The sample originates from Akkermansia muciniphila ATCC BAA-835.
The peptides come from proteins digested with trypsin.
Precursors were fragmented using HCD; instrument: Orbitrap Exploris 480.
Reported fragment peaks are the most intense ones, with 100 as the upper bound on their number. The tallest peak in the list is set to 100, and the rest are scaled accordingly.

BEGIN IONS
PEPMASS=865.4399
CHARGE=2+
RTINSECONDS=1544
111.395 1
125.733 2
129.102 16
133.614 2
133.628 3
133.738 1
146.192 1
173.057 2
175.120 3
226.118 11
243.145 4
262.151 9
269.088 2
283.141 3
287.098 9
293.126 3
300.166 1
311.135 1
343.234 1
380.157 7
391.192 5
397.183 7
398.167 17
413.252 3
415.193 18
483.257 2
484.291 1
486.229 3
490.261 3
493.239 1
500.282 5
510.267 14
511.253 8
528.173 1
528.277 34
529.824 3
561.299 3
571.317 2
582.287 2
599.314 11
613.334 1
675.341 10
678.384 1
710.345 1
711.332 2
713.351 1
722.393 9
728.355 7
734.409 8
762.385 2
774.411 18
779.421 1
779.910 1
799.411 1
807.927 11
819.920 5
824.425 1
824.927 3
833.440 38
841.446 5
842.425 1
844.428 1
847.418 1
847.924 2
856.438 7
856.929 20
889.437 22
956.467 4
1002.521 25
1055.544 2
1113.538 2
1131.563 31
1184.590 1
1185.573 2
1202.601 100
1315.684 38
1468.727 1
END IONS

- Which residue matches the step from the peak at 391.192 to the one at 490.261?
  A gap of 99.069 fits valine (V), residue mass 99.068.

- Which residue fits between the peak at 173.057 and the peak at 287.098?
  The gap equals 114.041 and corresponds to asparagine (N), which has a residue mass of 114.043.

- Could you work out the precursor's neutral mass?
  Subtract 1.00728 from the m/z and multiply the result by 2: 1728.865 Da.

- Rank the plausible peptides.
  DGNKIAELDVNAVESR [99%]

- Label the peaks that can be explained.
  {"b2+": 173.057, "y1+": 175.120, "int. NK": 243.145, "y2+": 262.151, "b3-H2O+": 269.088, "b3+": 287.098, "int. GNK": 300.166, "y3+": 391.192, "b4-H2O+": 397.183, "b4-NH3+": 398.167, "int. GNKI": 413.252, "b4+": 415.193, "y4+": 490.261, "a5+": 500.282, "b5-H2O+": 510.267, "b5-NH3+": 511.253, "b5+": 528.277, "y5+": 561.299, "a6+": 571.317, "b6-NH3+": 582.287, "b6+": 599.314, "y6+": 675.341, "b7-H2O+": 710.345, "b7-NH3+": 711.332, "y13++": 722.393, "b7+": 728.355, "y7+": 774.411, "y14++": 779.421, "y15-NH3++": 799.411, "y15++": 807.927, "b8+": 841.446, "p-H2O++": 856.438, "p-NH3++": 856.929, "y8+": 889.437, "b9+": 956.467, "y9+": 1002.521, "b10+": 1055.544, "y10+": 1131.563, "y11-H2O+": 1184.590, "y11-NH3+": 1185.573, "y11+": 1202.601, "y12+": 1315.684, "b14+": 1468.727}

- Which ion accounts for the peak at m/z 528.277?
  m/z 528.277 represents b5+, namely the first 5 residues (DGNKI), charge 1+.

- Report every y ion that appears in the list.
  y1, y2, y3, y4, y5, y6, y7, y8, y9, y10, y11, y12, y13, y14 and y15.